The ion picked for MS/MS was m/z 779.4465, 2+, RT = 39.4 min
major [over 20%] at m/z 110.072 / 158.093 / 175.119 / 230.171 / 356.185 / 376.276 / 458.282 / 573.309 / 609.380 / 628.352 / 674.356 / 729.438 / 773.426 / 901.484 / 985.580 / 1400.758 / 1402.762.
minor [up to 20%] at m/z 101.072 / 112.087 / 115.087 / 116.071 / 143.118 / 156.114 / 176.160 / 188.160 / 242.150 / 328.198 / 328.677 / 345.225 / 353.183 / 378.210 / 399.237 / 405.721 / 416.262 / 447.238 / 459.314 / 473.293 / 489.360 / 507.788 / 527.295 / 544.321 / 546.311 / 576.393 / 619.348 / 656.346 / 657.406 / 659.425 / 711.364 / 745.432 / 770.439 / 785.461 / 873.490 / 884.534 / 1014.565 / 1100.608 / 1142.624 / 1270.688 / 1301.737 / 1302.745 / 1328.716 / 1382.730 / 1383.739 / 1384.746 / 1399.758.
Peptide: (tmt)-K(succ)DTVQIQAGLR 0.90
Modified residues: a TMT 6/10/11-plex tag on the N-terminus and succinylation on K1 | Formula: C64[13C]4H117N18[15N]O22 | Explained intensity: 53% | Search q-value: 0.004 | Protein's organism: Mus musculus | Observed mass: 1556.878 Da
Interpreted peaks: 101.072 is immonium Q; 112.087 is immonium R-NH3; 158.093 is y1-NH3+; 175.119 is y1+; 230.171 is intact tag; 242.150 is internal QI; 328.198 is y3-NH3+; 345.225 is y3+; 399.237 is y4-NH3+; 416.262 is y4+; 458.282 is b1+; 507.788 is b6++; 527.295 is y5-NH3+; 544.321 is y5+; 573.309 is b2+; 656.346 is b3-H2O+; 657.406 is y6+; 674.356 is b3+; 745.432 is a4+; 770.439 is p-H2O++; 773.426 is b4+; 785.461 is y7+; 873.490 is a5+; 884.534 is y8+; 901.484 is b5+; 985.580 is y9+; 1014.565 is b6+; 1100.608 is y10+; 1142.624 is b7+; 1270.688 is b9+

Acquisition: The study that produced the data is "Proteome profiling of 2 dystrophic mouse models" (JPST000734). The sample analysed here came from Mus musculus. Sample details: strain: C57BL/6 background; material: tibialis anterior muscle; health: mixed: healthy and Duchenne muscular dystrophy models; multiplexed genotypes: wild type, mdx, mdx52 (3 mice each); fraction: IEF fraction 37. Digest: trypsin. Spectra were recorded on Q Exactive using HCD fragmentation.